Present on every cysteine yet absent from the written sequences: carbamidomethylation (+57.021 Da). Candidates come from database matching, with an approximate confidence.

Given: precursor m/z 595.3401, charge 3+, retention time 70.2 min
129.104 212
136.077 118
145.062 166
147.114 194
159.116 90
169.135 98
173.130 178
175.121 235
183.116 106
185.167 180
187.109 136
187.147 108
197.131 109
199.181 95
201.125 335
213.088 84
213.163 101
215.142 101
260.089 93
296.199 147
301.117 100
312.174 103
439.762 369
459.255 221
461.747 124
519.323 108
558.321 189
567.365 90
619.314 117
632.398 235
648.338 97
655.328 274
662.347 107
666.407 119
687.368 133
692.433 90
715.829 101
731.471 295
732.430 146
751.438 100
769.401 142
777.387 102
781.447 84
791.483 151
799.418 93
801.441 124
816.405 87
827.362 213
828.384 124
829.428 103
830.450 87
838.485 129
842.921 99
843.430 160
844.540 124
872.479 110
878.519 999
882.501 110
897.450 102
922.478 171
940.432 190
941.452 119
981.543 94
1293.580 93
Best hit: GDAKPEDNLLVLTVATK
How sure: 90%
PTMs: none
Elemental formula: C78H134N20O27
Precursor error: +14.4 ppm
Backbone bonds with an ion: 6 of 16
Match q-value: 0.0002
Protein match: Procollagen-lysine,2-oxoglutarate 5-dioxygenase 1 (PLOD1, Q02809)
Position in protein: 20-36
Protein's organism: Homo sapiens
Peak identities: y1-18 129.104; a2 145.062; y1 147.114; y4-17(2+) 201.125; y5 519.323; y6 632.398; y7 731.471; b8 827.362; y8 844.540; b9 940.432

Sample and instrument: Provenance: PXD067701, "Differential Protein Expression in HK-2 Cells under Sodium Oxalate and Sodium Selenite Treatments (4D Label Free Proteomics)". Source species: Homo sapiens. Conditions of this sample: strain: HK-2; material: cells. Enzymatic digestion was performed using trypsin. The measurements used Q Exactive as the mass spectrometer and HCD for fragmentation.